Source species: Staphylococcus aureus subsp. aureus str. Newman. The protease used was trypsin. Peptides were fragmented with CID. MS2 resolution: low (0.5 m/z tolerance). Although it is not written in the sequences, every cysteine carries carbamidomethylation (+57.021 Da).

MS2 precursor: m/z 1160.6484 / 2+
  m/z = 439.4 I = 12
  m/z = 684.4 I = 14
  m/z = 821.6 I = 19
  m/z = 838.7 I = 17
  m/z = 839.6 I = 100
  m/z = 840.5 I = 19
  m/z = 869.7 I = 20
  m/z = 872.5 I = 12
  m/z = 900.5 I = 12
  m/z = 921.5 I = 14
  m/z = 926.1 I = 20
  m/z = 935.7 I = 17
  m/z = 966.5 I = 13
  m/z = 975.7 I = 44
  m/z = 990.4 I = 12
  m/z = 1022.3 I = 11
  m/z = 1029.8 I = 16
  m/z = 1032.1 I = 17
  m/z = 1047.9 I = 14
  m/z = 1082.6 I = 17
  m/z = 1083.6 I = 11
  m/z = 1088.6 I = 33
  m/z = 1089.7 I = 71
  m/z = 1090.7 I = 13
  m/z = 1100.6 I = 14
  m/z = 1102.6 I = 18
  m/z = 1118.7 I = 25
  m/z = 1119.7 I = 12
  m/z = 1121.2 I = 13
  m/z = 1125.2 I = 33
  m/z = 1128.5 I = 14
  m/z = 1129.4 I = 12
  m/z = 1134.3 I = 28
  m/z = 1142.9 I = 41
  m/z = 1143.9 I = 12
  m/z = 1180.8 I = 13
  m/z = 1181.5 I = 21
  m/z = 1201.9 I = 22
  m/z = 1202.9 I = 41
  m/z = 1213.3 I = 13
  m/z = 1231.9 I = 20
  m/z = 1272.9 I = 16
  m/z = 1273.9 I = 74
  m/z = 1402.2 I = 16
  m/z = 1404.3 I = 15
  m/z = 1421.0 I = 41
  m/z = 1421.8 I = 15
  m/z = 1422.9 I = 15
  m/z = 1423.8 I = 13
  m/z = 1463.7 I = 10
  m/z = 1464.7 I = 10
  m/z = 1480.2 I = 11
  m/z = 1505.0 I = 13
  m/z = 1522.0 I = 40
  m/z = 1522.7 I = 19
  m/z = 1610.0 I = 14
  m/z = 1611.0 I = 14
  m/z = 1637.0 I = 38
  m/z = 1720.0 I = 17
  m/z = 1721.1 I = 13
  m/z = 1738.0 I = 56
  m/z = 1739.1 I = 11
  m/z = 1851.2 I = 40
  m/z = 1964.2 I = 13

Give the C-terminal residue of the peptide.
K = lysine.

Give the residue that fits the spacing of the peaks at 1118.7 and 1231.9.
The gap is 113.2, which matches leucine or isoleucine (L/I), residue mass 113.1.

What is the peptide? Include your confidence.
1. GAEVILTDTFALNK[Label:13C(6)15N(2)]PAQGLFAK[Label:13C(6)15N(2)] (near certain)

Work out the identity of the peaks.
- 684.4: b7
- 821.6: y8-H2O
- 839.6: y8
- 840.5: y8+i
- 869.7: y16²⁺
- 872.5: a9
- 900.5: b9
- 926.1: y17²⁺
- 975.7: y9
- 1032.1: y19²⁺
- 1089.7: y10
- 1090.7: y10+i
- 1100.6: b11-H2O
- 1118.7: b11
- 1119.7: b11+i
- 1202.9: y11
- 1231.9: b12
- 1273.9: y12
- 1421.0: y13
- 1421.8: y13+i
- 1505.0: y14-NH3
- 1522.0: y14
- 1637.0: y15
- 1738.0: y16
- 1739.1: y16+i
- 1851.2: y17
- 1964.2: y18

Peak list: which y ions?
y8, y9, y10, y11, y12, y13, y14, y15, y16, y17, y18 and y19.

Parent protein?
Acetyltransferase, GNAT family protein (NWMN_1331, A0A0H3KGF0), residues 117 to 138.